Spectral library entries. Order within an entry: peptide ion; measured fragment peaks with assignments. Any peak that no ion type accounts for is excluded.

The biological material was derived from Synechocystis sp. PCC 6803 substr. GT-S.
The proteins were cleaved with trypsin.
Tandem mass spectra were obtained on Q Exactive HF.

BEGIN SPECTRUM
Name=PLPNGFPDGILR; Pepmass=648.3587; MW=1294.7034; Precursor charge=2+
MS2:
1085.573,395 (y10)
1068.555,68 (y10-17)
989.517,136 (y9 isotope)
988.521,129 (y9)
874.476,225 (y8)
817.458,56 (y7)
670.388,619 (y6)
599.833,65 (y11^2)
573.333,27 (y5)
543.787,1000 (y10^2 isotope)
543.291,738 (y10^2)
534.781,116 (y10-17^2)
534.285,92 (y10-18^2)
458.308,152 (y4)
416.192,142 (internal PNGF)
335.697,25 (y6^2)
288.203,32 (y2)
269.124,78 (internal PNG)
227.175,45 (internal IL)
212.103,173 (internal PN)
211.144,231 (b2)
199.180,55 (internal IL-28)
184.108,35 (internal PN-28)
183.149,521 (a2)
175.119,104 (y1)
120.081,69 (immonium F)
END SPECTRUM
Reliability: 99%